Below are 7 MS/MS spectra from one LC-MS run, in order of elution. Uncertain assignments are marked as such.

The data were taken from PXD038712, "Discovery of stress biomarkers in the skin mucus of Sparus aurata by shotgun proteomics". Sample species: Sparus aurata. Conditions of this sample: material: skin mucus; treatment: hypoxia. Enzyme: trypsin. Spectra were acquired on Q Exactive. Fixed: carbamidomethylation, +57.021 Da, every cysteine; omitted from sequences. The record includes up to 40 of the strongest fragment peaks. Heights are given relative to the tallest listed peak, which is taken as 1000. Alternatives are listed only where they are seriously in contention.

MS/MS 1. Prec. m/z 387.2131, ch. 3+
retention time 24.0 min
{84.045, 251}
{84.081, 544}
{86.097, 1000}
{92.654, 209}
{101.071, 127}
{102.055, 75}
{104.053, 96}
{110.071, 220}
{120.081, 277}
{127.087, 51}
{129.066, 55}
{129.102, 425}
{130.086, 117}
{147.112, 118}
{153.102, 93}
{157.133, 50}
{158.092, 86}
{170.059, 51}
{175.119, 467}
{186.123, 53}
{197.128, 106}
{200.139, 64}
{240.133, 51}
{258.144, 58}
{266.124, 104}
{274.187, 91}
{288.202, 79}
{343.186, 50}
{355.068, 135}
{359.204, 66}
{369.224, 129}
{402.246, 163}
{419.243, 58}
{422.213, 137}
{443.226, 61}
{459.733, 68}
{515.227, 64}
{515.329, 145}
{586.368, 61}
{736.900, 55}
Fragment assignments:
* 175.119 = y1 +R
* 274.187 = y2 +V
* 402.246 = y3 +Q
* 515.329 = y4 +L
* 586.368 = y5 +A
* 359.204 = y6^2+ +M
* 200.139 = b2 +AK
* 443.226 = b4 +QD
* 158.092 = y1-17
* 84.045 = Q-17 immonium
* 84.081 = K-17 immonium
* 86.097 = L/I immonium
* 101.071 = Q immonium
* 104.053 = M immonium
Possible sequences: {"AKQDMALQVR": "near certain"}
Organism: Sparus aurata | Measured neutral mass: 1158.617 Da

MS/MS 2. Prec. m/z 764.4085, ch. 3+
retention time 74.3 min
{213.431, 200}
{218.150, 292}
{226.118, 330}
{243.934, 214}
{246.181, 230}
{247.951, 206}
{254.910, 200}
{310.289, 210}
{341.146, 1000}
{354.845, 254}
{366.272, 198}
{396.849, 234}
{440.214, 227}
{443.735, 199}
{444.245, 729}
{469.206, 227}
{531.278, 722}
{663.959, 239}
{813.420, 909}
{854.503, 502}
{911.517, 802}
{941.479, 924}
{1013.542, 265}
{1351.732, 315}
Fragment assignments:
* 218.150 = y2 +AK
* 444.245 = y4 +PE
* 531.278 = y5 +S
* 854.503 = y8 +PLI
* 911.517 = y9 +G
* 813.420 = b8
* 941.479 = b9 +Q
* 226.118 = int(QP)
* 341.146 = int(DQP)
* 440.214 = int(PGADV)
Possible sequences: {"SLRVNAGDQPGADVGPLISPEAK": "very likely"}
Organism: Sparus aurata | Measured neutral mass: 2290.204 Da

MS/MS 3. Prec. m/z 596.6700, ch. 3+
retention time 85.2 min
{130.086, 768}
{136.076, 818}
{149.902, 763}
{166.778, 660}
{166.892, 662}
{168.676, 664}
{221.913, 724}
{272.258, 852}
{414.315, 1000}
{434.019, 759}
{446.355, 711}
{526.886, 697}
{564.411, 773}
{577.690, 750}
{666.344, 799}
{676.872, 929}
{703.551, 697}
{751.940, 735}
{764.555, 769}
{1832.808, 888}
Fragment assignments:
* 666.344 = y5
* 751.940 = y13^2+
* 130.086 = y1-17
* 136.076 = Y immonium
Possible sequences: {"REGIISLKQPLNYEK": "toss-up"}
Measured neutral mass: 1786.988 Da

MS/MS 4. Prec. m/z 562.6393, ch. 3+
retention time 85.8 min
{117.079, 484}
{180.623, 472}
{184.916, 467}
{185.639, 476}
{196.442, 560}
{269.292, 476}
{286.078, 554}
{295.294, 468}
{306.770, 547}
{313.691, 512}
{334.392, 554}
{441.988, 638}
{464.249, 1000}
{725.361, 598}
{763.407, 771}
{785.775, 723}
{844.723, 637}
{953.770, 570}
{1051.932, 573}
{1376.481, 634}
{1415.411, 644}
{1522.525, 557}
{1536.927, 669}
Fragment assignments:
* 464.249 = y4
* 725.361 = y6 +NF
* 763.407 = b7
Possible sequences: {"LLHDQVGVVNFGPYK": "toss-up"}
Measured neutral mass: 1684.896 Da

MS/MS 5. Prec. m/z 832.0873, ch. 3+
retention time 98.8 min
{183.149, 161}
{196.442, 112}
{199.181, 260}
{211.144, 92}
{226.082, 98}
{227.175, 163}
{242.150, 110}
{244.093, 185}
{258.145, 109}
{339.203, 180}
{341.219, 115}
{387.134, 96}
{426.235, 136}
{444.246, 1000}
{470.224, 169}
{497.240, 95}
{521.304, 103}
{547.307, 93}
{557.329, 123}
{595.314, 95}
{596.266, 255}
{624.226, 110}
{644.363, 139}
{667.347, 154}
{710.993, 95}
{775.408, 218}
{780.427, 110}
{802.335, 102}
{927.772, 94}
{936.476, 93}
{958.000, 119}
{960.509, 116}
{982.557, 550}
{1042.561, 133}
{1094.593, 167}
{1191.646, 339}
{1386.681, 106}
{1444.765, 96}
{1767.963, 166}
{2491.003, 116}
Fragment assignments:
* 444.246 = y4
* 557.329 = y5 +I
* 644.363 = y6 +S
* 982.557 = y9 +PLQ
* 802.335 = b9
* 258.145 = y2-18
* 426.235 = y4-18
* 339.203 = int(IQP)
* 341.219 = int(VIQ)
* 470.224 = int(PTGDV)
Possible sequences: {"TSMEGAPGAPTGDVIQPLQSIPAEK": "toss-up"}
Measured neutral mass: 2493.240 Da

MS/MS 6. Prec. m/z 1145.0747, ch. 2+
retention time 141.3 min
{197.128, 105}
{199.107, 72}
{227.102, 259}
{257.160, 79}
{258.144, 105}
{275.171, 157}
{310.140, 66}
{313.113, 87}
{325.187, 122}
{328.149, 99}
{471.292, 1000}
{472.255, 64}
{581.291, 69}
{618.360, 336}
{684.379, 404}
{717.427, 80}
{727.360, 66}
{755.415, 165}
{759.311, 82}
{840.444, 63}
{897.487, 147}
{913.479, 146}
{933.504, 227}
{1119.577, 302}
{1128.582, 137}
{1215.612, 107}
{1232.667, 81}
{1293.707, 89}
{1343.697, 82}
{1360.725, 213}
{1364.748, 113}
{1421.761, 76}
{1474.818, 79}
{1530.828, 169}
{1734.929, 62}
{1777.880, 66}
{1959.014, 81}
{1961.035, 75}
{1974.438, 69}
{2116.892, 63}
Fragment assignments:
* 275.171 = y2 +QK
* 471.292 = y4 +PV
* 618.360 = y5 +F
* 717.427 = y6 +V
* 933.504 = y8 +SE
* 1119.577 = y9 +W
* 1232.667 = y10 +L
* 1360.725 = y11 +Q
* 1530.828 = y13 +GI
* 1959.014 = y17
* 759.311 = b8
* 257.160 = y2-18
* 258.144 = y2-17
* 1343.697 = y11-17
* 313.113 = b4-18
* 197.128 = int(PV)
* 199.107 = int(EP-28)
* 227.102 = int(EP)
* 310.140 = int(PET-18)
* 325.187 = int(PVQ)
* 328.149 = int(PET)
* 472.255 = int(FPVQ)
Possible sequences: {"GGSEPETTGIQLWSEVFPVQK": "near certain"}
Organism: Sparus aurata | Measured neutral mass: 2288.135 Da

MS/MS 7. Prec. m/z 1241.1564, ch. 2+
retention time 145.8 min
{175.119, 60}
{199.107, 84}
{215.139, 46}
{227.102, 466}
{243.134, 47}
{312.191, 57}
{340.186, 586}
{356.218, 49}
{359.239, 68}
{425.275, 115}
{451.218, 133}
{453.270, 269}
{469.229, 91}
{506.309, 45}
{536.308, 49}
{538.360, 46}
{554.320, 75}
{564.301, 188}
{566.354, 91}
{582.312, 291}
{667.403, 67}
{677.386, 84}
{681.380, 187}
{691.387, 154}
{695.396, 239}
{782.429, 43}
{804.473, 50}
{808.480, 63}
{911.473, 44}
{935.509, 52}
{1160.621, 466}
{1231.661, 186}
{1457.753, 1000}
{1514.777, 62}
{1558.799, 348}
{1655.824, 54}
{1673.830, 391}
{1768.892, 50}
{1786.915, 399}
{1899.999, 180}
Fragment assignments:
* 175.119 = y1 +R
* 359.239 = y3 +IA
* 506.309 = y4 +F
* 691.387 = y6 +GQ
* 804.473 = y7 +L
* 935.509 = y8 +M
* 1160.621 = y10 +PQ
* 1231.661 = y11 +A
* 1457.753 = y13 +PE
* 1558.799 = y14 +T
* 1673.830 = y15 +D
* 1786.915 = y16 +L
* 1899.999 = y17 +I
* 243.134 = b2 +EL
* 340.186 = b3 +P
* 469.229 = b4 +E
* 582.312 = b5 +L
* 695.396 = b6 +I
* 808.480 = b7 +L
* 1655.824 = y15-18
* 1768.892 = y16-18
* 451.218 = b4-18
* 564.301 = b5-18
* 677.386 = b6-18
* 215.139 = a2
* 312.191 = a3
* 554.320 = a5
* 667.403 = a6
* 199.107 = int(TP)
* 227.102 = int(PE)
* 356.218 = int(ELI)
* 453.270 = int(LPEL)
* 566.354 = int(PELIL)
* 681.380 = int(PELILD)
Possible sequences: {"ELPELILDTPEAPQMLGQFIAR": "near certain"}
Organism: Sparus aurata | Measured neutral mass: 2480.298 Da